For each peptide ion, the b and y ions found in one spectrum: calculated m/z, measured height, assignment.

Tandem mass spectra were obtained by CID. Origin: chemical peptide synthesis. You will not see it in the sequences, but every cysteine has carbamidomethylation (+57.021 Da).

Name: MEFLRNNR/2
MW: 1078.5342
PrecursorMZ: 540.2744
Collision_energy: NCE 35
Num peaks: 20
175.119 7 y_1
261.090 28 b_2
280.157 1 y_4^2
289.162 2 y_2
336.699 2 y_5^2
339.176 1 b_5^2
396.197 2 b_6^2
403.205 14 y_3
408.159 16 b_3
410.233 100 y_6^2
453.219 2 b_7^2
474.754 12 y_7^2
521.243 2 b_4
559.306 2 y_4
672.390 4 y_5
677.344 11 b_5
791.387 5 b_6
819.458 5 y_6
905.430 19 b_7
948.501 1 y_7

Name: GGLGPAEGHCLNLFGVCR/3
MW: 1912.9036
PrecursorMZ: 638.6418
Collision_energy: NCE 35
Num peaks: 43
217.613 1 y_3^2
228.134 2 b_3
246.123 1 y_4^2
285.156 6 b_4
319.658 3 y_5^2
335.150 3 y_2
376.200 1 y_6^2
382.208 1 b_5
433.221 1 y_7^2
434.218 6 y_3
453.246 2 b_6
468.703 2 b_10^2
489.763 1 y_8^2
491.239 42 y_4
525.245 12 b_11^2
569.778 2 y_9^2
582.267 14 b_12^2
582.288 14 b_7
638.308 1 y_5
638.809 1 b_13^2
639.310 1 b_8
666.819 18 y_11^2
712.343 27 b_14^2
731.340 9 y_12^2
740.854 4 b_15^2
751.392 13 y_6
766.858 3 y_13^2
776.369 3 b_9
790.388 4 b_16^2
815.385 100 y_14^2
843.896 73 y_15^2
865.435 10 y_7
870.403 8 b_17^2
900.438 2 y_16^2
928.948 1 y_17^2
936.399 2 b_10
978.519 1 y_8
1049.483 3 b_11
1138.550 1 y_9
1163.526 1 b_12
1276.610 1 b_13
1332.630 1 y_11
1461.673 1 y_12

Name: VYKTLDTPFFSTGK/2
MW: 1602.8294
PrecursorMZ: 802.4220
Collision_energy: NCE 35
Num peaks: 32
263.139 2 b_2
305.182 2 y_3
391.234 9 b_3
392.205 10 y_7^2
392.214 10 y_4
492.282 18 b_4
500.243 1 y_9^2
533.284 1 b_9^2
539.282 6 y_5
605.366 18 b_5
607.309 1 y_11^2
650.335 1 b_11^2
671.356 100 y_12^2
686.351 2 y_6
700.858 1 b_12^2
720.393 59 b_6
729.369 2 b_13^2
752.888 21 y_13^2
783.404 44 y_7
821.440 17 b_7
884.451 86 y_8
918.493 1 b_8
999.478 62 y_9
1065.562 4 b_9
1112.562 54 y_10
1212.630 10 b_10
1213.610 92 y_11
1299.662 3 b_11
1341.705 9 y_12
1400.710 3 b_12
1457.731 2 b_13
1504.768 1 y_13

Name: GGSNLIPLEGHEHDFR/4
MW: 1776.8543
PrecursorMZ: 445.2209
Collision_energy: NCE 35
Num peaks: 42
175.119 1 y_1
192.096 1 y_4^3
202.082 1 b_3
219.111 1 y_3^2
235.110 1 y_5^3
280.796 1 y_6^3
299.804 1 y_7^3
316.125 1 b_4
322.187 3 y_2
342.818 1 y_8^3
352.162 1 y_5^2
380.512 1 y_9^3
412.863 58 y_10^3
420.691 1 y_6^2
429.209 16 b_5
437.214 6 y_3
447.890 1 b_13^3
449.202 1 y_7^2
450.558 7 y_11^3
486.232 1 b_14^3
488.253 2 y_12^3
513.723 4 y_8^2
526.267 3 y_13^3
535.255 1 b_15^3
538.280 1 b_11^2
542.293 4 b_6
555.278 5 y_14^3
570.265 3 y_9^2
574.273 2 y_4
574.285 2 y_15^3
618.791 100 y_10^2
639.346 1 b_7
671.331 1 b_13^2
675.333 1 y_11^2
703.316 1 y_5
728.844 1 b_14^2
752.430 1 b_8
802.379 1 b_15^2
832.413 1 y_14^2
840.375 1 y_6
897.396 1 y_7
1075.553 1 b_11

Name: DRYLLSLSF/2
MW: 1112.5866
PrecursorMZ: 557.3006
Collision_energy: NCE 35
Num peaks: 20
166.086 17 y_1
253.118 72 y_2
272.135 4 b_2
274.645 1 b_4^2
331.187 1 b_5^2
366.202 15 y_3
431.245 12 b_7^2
435.199 12 b_3
453.234 46 y_4
474.761 92 b_8^2
499.787 1 y_8^2
548.283 77 b_4
566.318 9 y_5
661.367 86 b_5
679.403 3 y_6
748.399 27 b_6
842.466 5 y_7
861.483 100 b_7
948.515 66 b_8
998.567 1 y_8

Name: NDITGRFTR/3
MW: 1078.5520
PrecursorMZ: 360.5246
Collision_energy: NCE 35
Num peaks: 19
138.587 1 y_2^2
175.119 10 y_1
212.121 4 y_3^2
230.077 20 b_2
276.167 1 y_2
290.172 1 y_4^2
318.682 20 y_5^2
343.161 18 b_3
369.206 68 y_6^2
402.704 1 b_7^2
423.235 2 y_3
425.748 100 y_7^2
444.209 1 b_4
453.227 1 b_8^2
483.262 16 y_8^2
579.336 1 y_4
636.358 1 y_5
657.331 1 b_6
804.400 1 b_7

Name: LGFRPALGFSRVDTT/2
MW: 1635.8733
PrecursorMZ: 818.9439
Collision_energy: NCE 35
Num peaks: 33
318.181 1 b_3
336.140 1 y_3
378.232 1 b_7^2
413.209 1 y_7^2
474.282 7 b_4
480.277 1 b_9^2
498.261 1 y_9^2
523.793 1 b_10^2
571.335 1 b_5
582.306 1 y_11^2
591.310 1 y_5
601.843 7 b_11^2
642.372 1 b_6
651.378 2 b_12^2
660.357 4 y_12^2
678.342 1 y_6
708.891 100 b_13^2
733.891 1 y_13^2
755.456 3 b_7
759.415 8 b_14^2
762.402 1 y_14^2
812.478 1 b_8
825.410 1 y_7
882.432 3 y_8
959.546 3 b_9
995.516 2 y_9
1046.578 1 b_10
1066.553 1 y_10
1163.605 17 y_11
1202.679 1 b_11
1301.748 1 b_12
1416.775 1 b_13
1517.822 1 b_14